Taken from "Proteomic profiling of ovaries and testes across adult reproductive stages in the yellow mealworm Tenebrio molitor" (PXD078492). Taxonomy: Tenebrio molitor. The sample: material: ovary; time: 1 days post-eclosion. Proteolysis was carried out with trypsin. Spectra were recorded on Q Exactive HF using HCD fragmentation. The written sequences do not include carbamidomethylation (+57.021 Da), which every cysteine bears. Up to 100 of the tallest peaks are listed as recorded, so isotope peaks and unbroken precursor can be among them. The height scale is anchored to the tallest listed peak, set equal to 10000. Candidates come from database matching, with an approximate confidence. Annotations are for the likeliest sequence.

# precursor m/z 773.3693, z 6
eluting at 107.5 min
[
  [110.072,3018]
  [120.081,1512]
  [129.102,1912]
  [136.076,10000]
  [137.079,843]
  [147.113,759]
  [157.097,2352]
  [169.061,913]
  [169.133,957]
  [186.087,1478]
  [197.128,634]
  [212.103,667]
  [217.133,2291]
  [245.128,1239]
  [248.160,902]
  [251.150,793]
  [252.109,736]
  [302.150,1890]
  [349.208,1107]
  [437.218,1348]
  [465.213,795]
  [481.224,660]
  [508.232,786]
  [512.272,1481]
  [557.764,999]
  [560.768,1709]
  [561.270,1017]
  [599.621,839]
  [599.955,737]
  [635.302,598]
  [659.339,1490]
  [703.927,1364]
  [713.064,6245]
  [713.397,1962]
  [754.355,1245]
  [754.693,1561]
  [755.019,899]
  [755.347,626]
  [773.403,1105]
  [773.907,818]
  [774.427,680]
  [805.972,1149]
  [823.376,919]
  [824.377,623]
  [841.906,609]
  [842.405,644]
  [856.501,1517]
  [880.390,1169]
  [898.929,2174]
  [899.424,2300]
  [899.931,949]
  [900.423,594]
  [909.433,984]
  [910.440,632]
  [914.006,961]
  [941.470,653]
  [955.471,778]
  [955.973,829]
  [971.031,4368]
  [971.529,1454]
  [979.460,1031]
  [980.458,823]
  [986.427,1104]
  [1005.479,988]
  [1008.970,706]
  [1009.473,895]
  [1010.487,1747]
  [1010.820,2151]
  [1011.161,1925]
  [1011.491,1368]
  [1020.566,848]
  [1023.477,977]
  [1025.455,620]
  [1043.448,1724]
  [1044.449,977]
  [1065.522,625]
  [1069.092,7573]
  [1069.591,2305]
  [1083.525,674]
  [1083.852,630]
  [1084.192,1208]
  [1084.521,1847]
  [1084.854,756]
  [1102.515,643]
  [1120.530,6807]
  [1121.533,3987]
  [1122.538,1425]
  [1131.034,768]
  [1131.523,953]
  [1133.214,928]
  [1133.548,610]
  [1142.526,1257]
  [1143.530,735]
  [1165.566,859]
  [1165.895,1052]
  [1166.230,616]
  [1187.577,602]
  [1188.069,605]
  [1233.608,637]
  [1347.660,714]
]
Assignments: 110.072 is imm. H, 120.081 is imm. F, 129.102 is a2+, 136.076 is imm. Y, 137.079 is imm. Y M+1, 147.113 is y1+, 157.097 is b2+, 248.160 is y2+, 302.150 is int PFG, 349.208 is y3+, 465.213 is int YPFG, 481.224 is b10-H2O++, 512.272 is y4+, 560.768 is y9++, 561.270 is y9++ M+1, 659.339 is y5+, 754.355 is int PIHYDQ, 909.433 is y7+, 910.440 is y7+ M+1, 979.460 is b10+, 980.458 is b10+ M+1, 1005.479 is y8-H2O+, 1010.487 is y24+++, 1010.820 is y24+++ M+1, 1011.161 is y24+++ M+2, 1011.491 is y24+++ M+3, 1023.477 is y8+, 1102.515 is y9-H2O+, 1120.530 is y9+, 1121.533 is y9+ M+1, 1122.538 is y9+ M+2, 1142.526 is b11+, 1143.530 is b11+ M+1, 1233.608 is y10+, 1347.660 is y11+
Best hit: VGSGAQHIDNYPFGYPFDRPIHYDQIYHNIPNSYFYTTK
Chance of being right: 0.90
Chemical formula: C217H296N54O61; Precursor mass error: +0.0 ppm; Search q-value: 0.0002; From protein: Uncharacterized protein (GEV33_014425, A0A8J6H507); Location: 2102-2140; Species: Tenebrio molitor; Precursor neutral mass: 4634.172 Da